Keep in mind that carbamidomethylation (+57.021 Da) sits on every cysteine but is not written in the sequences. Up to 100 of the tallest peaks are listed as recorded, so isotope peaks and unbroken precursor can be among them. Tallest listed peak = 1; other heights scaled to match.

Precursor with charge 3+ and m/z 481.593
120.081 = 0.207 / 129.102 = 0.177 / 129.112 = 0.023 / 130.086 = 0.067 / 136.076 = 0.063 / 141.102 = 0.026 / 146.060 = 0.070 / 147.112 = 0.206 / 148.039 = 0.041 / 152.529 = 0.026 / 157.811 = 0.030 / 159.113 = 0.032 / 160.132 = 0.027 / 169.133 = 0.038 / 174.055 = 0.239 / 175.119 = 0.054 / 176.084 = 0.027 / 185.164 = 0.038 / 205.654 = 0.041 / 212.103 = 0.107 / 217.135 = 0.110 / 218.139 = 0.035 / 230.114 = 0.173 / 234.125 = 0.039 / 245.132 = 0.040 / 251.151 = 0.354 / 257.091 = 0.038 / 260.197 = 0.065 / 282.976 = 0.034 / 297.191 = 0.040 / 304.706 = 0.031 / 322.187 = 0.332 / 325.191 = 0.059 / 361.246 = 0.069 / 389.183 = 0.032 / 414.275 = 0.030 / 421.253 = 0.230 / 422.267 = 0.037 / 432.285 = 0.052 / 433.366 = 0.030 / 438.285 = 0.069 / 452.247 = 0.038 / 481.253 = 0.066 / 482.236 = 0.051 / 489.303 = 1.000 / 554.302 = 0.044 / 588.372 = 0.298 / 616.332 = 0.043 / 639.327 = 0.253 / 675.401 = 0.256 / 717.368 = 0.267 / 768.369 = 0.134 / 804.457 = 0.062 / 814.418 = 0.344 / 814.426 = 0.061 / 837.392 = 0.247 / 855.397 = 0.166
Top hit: LHAVW(diox)ESVGATLK (confidence 0.90)
Backbone bonds with an ion: 11 of 12; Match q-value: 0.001
Explained peaks:
y5 489.303
b2 251.151
b3 322.187
y6 588.372
y7 675.401
b5 639.327
b7-H2O 837.392
b4 421.253
y1 147.112
y1-H2O 129.102
GAT internal 230.114
b7 855.397
b6 768.369
GAT-H2O internal 212.103
y3 361.246
y1-NH3 130.086
y2 260.197
y8 804.457
y4 432.285
AVW(diox) internal 389.183
y4-H2O 414.275

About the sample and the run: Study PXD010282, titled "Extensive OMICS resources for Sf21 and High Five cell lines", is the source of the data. The study's record names Spodoptera frugiperda and Trichoplusia ni. Sample conditions: strain: High Five; material: cells; extract: tryptic peptides, high pH reversed-phase prefractionated; method: MaxQuant Andromeda peak list, HCD FTMS. The digestion used trypsin. Multiply charged fragments may be listed at their singly charged m/z, since the data were charge-deconvoluted.